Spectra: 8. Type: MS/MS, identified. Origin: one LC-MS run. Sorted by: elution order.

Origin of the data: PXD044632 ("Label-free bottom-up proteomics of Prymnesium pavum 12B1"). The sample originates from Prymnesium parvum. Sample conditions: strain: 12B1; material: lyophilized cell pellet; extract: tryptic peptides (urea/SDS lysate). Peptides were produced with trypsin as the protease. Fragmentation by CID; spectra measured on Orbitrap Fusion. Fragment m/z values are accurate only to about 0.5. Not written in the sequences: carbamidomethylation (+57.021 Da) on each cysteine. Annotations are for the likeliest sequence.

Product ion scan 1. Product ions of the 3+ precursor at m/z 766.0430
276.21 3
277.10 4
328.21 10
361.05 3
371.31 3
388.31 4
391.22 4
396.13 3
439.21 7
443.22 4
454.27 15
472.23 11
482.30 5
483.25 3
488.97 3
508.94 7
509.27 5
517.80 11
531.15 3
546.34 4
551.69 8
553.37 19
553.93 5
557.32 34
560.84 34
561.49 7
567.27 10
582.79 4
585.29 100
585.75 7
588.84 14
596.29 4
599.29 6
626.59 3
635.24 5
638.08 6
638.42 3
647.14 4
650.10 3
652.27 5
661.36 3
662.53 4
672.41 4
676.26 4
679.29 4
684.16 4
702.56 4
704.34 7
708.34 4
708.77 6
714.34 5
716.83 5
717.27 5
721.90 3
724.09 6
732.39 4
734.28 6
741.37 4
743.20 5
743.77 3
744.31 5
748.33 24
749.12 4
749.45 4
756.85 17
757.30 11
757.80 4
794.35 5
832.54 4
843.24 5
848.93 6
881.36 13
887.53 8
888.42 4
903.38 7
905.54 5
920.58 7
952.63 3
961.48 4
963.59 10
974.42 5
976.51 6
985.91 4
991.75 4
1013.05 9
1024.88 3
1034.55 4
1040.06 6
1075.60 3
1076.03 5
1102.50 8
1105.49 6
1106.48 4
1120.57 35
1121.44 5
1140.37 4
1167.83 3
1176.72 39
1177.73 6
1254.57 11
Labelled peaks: 546.34: y5, 794.35: y7 +M[+15.9949]T, 881.36: y8 +S, 952.63: y9 +A, 1120.57: y11 +PA, 560.84: y11++, 638.42: b7, 963.59: b10 +PEV, 1034.55: b11 +A, 517.80: b11++, 553.37: b12++ +A, 1176.72: b13 +A, 588.84: b13++, 328.21: y3-H2O, 1102.50: y11-H2O, 1121.44: y11 13C, 1177.73: b13 13C
Best hit: APAPVAMPEVAAAPAASM[+15.9949]TEAQAK (90%)
Theoretical neutral mass: 2295.1239 Da; Bond coverage: 9 of 23; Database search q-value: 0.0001

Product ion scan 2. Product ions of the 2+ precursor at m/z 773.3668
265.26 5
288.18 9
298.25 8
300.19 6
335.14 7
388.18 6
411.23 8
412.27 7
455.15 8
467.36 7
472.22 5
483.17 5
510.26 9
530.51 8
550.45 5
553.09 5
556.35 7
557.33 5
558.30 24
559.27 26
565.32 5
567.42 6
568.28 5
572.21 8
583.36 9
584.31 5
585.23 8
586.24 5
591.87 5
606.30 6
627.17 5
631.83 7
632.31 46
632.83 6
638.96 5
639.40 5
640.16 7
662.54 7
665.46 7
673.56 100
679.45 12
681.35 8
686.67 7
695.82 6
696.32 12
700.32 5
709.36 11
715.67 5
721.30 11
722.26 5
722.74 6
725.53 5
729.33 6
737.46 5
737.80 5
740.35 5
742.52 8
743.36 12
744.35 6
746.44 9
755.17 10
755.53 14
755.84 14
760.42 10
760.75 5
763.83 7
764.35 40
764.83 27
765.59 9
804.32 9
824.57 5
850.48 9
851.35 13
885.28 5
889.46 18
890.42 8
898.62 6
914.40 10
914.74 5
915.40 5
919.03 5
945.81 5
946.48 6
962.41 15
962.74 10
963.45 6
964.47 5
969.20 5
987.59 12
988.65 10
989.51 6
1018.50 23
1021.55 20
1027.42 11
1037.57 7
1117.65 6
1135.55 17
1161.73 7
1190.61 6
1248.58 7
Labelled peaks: 388.18: y3 +NVR, 632.31: y5 +PF, 760.42: y6 +Q, 889.46: y7 +E, 1018.50: y8 +E, 1117.65: y9 +V, 559.27: y9++, 1248.58: y10 +M, 673.56: y11++ +P, 298.25: b3 +EAP, 914.40: b8, 743.36: y6-NH3, 411.23: b4-H2O, 510.26: b5-H2O, 639.40: b6-H2O, 764.35: precursor-H2O++, 744.35: y6-NH3 13C, 890.42: y7 13C
Best hit: EAPMVEEQPFNVR (99%)
Theoretical neutral mass: 1544.7293 Da; Bond coverage: 8 of 12; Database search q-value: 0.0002

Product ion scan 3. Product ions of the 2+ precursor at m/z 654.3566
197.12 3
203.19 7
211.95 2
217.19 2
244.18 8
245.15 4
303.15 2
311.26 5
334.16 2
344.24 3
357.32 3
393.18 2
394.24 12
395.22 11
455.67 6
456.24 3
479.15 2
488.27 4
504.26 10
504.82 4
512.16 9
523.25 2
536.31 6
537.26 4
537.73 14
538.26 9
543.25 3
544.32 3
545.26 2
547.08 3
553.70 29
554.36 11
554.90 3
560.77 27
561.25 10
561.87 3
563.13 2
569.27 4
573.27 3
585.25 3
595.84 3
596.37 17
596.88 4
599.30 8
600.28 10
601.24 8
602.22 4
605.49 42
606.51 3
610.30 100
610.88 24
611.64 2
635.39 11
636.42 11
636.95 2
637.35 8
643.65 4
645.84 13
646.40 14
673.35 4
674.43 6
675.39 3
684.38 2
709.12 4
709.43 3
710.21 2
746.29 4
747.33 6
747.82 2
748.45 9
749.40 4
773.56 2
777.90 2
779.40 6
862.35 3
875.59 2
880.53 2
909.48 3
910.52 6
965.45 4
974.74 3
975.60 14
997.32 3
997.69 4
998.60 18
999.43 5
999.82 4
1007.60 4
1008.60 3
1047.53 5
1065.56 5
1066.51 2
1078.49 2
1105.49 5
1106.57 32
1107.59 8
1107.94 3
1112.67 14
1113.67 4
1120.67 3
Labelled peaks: 203.19: y2 +IA, 334.16: y3 +M, 673.35: y6 +PEL, 997.69: y9 +PAR, 197.12: b2 +VP, 311.26: b3 +N, 635.39: b6 +PAR, 1105.49: b10, 610.30: b11++ +I
Best hit: VPNPARPELMIA (98%)
Theoretical neutral mass: 1306.7067 Da; Bond coverage: 6 of 11; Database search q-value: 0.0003

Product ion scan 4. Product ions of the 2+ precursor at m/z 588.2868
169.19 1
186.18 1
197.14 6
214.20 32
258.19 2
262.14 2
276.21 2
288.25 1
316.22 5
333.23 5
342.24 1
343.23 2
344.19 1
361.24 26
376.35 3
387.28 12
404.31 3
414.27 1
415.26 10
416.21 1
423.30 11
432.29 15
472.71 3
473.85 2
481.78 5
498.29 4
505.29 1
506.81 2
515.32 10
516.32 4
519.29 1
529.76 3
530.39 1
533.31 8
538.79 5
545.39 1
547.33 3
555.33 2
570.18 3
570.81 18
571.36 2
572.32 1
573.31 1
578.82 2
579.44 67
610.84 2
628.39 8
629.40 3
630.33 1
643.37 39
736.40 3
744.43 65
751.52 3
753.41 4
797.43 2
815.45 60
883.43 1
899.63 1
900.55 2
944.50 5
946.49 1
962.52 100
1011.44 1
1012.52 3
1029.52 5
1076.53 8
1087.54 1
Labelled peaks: 276.21: y2 +EK, 423.30: y3 +F, 643.37: y5 +GY, 744.43: y6 +T, 815.45: y7 +A, 962.52: y8 +F, 481.78: y8++, 1076.53: y9 +N, 538.79: y9++, 214.20: b2 +VN, 361.24: b3 +F, 432.29: b4 +A, 533.31: b5 +T, 753.41: b7 +GY, 1029.52: b9 +FE, 797.43: y7-H2O, 944.50: y8-H2O, 529.76: y9-H2O++, 197.14: b2-NH3, 415.26: b4-NH3, 515.32: b5-H2O, 736.40: b7-NH3, 1012.52: b9-NH3, 333.23: a3, 404.31: a4, 579.44: precursor-H2O++, 416.21: b4-NH3 13C
Best hit: VNFATGYFEK (99%)
Theoretical neutral mass: 1174.5659 Da; Bond coverage: 8 of 9; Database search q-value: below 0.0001

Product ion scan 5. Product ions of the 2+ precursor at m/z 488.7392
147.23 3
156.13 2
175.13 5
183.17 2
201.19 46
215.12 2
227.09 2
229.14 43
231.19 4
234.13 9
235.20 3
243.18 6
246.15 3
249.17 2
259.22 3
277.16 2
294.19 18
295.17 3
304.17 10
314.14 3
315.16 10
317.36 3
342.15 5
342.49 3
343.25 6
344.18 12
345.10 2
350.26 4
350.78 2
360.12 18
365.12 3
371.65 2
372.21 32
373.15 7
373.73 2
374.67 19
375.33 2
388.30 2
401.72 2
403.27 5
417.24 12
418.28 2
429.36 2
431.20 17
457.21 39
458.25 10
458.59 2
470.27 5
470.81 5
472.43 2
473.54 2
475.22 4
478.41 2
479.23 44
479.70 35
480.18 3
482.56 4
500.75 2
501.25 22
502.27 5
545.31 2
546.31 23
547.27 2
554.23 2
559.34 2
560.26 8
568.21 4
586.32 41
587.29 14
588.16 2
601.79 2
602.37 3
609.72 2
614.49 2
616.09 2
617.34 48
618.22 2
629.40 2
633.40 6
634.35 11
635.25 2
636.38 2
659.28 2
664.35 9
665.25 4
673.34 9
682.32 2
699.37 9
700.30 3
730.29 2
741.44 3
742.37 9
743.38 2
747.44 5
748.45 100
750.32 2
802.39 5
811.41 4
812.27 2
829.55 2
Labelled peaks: 175.13: y1 +R, 304.17: y2 +E, 417.24: y3 +L, 546.31: y4 +E, 617.34: y5 +A, 748.45: y6 +M, 374.67: y6++, 229.14: b2 +DI, 360.12: b3 +M, 431.20: b4 +A, 560.26: b5 +E, 673.34: b6 +L, 802.39: b7 +E, 730.29: y6-H2O, 342.15: b3-H2O, 201.19: a2, 479.70: precursor-H2O++, 418.28: y3 13C, 547.27: y4 13C, 618.22: y5 13C
Best hit: DIMAELER (99%)
Theoretical neutral mass: 975.4695 Da; Bond coverage: 6 of 7; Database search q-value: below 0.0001

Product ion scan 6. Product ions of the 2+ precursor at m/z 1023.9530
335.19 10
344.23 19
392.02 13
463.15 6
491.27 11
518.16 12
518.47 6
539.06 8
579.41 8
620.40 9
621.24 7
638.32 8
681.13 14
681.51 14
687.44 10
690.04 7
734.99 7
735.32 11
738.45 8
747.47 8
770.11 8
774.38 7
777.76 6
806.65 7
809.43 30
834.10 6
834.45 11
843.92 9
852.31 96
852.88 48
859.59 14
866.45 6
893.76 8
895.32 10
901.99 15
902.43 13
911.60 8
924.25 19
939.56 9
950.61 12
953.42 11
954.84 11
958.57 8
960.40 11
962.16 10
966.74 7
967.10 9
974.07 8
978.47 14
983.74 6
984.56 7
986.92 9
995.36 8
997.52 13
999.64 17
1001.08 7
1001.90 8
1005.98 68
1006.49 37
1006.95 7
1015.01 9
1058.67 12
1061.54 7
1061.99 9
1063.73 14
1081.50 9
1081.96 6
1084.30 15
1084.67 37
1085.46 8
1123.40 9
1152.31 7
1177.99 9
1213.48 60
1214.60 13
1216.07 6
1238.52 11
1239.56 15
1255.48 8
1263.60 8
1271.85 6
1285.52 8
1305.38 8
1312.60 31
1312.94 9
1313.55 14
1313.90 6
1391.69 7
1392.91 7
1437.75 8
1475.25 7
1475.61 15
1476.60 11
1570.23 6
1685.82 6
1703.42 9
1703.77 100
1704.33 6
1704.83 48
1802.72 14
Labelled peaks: 518.16: y5, 681.51: y6 +Y, 809.43: y7 +Q, 924.25: y8 +D, 1084.67: y9 +C, 1213.48: y10 +E, 1312.60: y11 +V, 1475.61: y12 +Y, 738.45: y12++, 1703.77: y14 +PM, 852.31: y14++, 1802.72: y15 +V, 901.99: y15++, 950.61: y16++ +P, 344.23: b3 +FPV, 735.32: b6 +PMY, 834.45: b7 +V, 1123.40: b9 +EC, 1238.52: b10 +D, 1685.82: y14-H2O, 1015.01: precursor-H2O++, 1214.60: y10 13C, 1476.60: y12 13C
Best hit: FPVPMYVECDQYGSQAR (99%)
Theoretical neutral mass: 2045.8975 Da; Bond coverage: 11 of 16; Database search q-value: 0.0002

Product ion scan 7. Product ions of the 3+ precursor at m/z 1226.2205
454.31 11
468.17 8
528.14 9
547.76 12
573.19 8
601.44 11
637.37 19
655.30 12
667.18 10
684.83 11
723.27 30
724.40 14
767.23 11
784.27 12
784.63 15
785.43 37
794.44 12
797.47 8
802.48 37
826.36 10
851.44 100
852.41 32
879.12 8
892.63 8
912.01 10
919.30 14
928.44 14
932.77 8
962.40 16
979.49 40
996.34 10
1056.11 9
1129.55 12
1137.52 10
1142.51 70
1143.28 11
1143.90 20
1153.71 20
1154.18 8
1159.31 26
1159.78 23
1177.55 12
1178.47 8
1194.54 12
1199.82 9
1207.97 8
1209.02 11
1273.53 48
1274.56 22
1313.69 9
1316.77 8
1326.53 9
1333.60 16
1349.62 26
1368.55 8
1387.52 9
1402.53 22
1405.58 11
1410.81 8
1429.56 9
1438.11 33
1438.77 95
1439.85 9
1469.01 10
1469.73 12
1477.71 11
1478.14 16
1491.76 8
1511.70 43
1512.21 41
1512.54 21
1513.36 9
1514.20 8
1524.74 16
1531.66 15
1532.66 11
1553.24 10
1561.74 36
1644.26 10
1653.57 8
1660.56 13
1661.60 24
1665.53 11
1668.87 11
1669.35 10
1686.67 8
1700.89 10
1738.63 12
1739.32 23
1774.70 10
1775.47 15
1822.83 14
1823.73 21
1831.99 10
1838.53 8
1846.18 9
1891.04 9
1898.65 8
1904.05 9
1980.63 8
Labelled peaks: 723.27: y6, 794.44: y7 +A, 851.44: y8 +G, 979.49: y9 +Q, 1142.51: y10 +Y, 1273.53: y11 +M, 1402.53: y12 +E, 1531.66: y13 +E, 1660.56: y14 +E, 1774.70: y15 +N, 1438.11: y25++, 1511.70: y26++ +F, 1661.60: y29++ +SLV, 1738.63: y31++ +PG, 655.30: b7, 802.48: b8 +F, 1668.87: b16, 1831.99: b17 +Y, 1349.62: b24++, 1478.14: b27++ +QGA, 962.40: y9-NH3, 785.43: b8-NH3, 637.37: b7-H2O or y11++, 724.40: y6 13C, 852.41: y8 13C, 1274.56: y11 13C, 1532.66: y13 13C
Best hit: NSPGSLVFPLSKPQSEYANEEEMYQGAGCDLMK (99%)
Theoretical neutral mass: 3675.6531 Da; Bond coverage: 16 of 32; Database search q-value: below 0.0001

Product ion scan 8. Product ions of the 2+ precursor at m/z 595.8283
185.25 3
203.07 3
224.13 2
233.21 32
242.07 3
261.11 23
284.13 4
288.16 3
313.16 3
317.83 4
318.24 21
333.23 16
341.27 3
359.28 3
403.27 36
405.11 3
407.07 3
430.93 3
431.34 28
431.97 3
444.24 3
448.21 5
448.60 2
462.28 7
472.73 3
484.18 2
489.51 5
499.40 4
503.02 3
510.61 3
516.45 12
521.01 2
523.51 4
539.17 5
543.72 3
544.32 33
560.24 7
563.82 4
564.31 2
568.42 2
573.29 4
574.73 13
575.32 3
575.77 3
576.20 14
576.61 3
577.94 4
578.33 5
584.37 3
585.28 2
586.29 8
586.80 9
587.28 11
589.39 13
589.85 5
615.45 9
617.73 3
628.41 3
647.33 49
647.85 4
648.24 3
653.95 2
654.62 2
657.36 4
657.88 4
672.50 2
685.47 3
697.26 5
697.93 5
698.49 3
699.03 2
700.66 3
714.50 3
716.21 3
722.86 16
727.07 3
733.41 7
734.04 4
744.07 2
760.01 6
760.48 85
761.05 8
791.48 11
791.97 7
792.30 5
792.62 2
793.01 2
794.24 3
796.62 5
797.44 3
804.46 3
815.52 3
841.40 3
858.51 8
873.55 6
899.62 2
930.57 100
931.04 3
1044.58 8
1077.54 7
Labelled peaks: 333.23: y2 +WK, 462.28: y3 +E, 576.20: y4 +N, 647.33: y5 +A, 760.48: y6 +L, 873.55: y7 +I, 930.57: y8 +G, 1077.54: y9 +F, 261.11: b2 +LF, 318.24: b3 +G, 431.34: b4 +I, 544.32: b5 +L, 615.45: b6 +A, 858.51: b8 +NE, 1044.58: b9 +W, 444.24: y3-H2O, 233.21: a2, 403.27: a4, 516.45: a5, 586.80: precursor-H2O++
Best hit: LFGILANEWK (99%)
Theoretical neutral mass: 1189.6495 Da; Bond coverage: 9 of 9; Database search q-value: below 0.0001